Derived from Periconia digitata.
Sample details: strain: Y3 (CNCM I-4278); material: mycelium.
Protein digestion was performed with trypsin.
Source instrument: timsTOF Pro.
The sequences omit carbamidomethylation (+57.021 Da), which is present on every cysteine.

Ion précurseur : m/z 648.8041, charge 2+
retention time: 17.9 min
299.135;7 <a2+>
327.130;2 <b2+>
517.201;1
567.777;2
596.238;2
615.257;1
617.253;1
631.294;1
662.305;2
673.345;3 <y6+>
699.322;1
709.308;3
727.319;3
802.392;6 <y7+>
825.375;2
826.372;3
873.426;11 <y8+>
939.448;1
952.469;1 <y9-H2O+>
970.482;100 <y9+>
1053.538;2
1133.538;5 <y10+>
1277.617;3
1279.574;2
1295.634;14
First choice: YYPAEDNSLPK
Conf.: 99%
PTMs: none; Formula: C59H85N13O20; Monoisotopic mass: 1295.6034 Da; Mass error: -7.5 ppm; Organism: Periconia digitata; Precursor neutral mass: 1295.594 Da; Order not shown by the fragments: D6-K11